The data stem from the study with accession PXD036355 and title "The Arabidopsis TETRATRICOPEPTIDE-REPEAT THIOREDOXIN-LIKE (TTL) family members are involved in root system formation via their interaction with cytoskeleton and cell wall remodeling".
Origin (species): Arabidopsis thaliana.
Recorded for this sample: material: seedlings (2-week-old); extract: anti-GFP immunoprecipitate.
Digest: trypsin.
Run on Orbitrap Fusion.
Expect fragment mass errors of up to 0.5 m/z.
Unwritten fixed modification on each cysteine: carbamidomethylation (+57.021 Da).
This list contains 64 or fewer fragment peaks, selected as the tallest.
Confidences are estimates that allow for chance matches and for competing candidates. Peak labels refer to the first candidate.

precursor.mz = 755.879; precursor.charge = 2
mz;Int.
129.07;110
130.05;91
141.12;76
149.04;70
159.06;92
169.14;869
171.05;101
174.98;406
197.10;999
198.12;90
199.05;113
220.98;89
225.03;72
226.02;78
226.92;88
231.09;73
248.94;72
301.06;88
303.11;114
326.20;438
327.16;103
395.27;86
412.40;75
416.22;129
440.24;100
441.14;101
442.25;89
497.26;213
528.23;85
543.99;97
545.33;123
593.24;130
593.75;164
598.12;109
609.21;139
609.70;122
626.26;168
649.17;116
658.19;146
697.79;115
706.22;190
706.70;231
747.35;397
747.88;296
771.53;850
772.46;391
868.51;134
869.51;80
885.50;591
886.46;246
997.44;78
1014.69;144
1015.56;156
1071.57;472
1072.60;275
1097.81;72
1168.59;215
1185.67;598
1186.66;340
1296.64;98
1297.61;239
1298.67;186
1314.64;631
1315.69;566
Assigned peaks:
174.98 → y1 +R
303.11 → y2 +K
416.22 → y3 +L
545.33 → y4 +E
771.53 → y6 +PE
885.50 → y7 +N
1014.69 → y8 +E
1071.57 → y9 +G
1185.67 → y10 +N
593.24 → y10++
1314.64 → y11 +E
197.10 → b2 +[Delta:H(2)C(2)]-VA
326.20 → b3 +E
440.24 → b4 +N
497.26 → b5 +G
626.26 → b6 +E
868.51 → y7-NH3
997.44 → y8-NH3
1168.59 → y10-NH3
1296.64 → y11-H2O
1297.61 → y11-NH3
609.21 → b6-NH3
169.14 → a2
412.40 → a4
747.35 → p-H2O++
772.46 → y6 iso1
869.51 → y7-NH3 iso1
886.46 → y7 iso1
1072.60 → y9 iso1
1186.66 → y10 iso1
1298.67 → y11-NH3 iso1
1315.69 → y11 iso1
Top candidate: [Delta:H(2)C(2)]-VAENGENPEELKR - 80%
Neutral mass: 1509.743 Da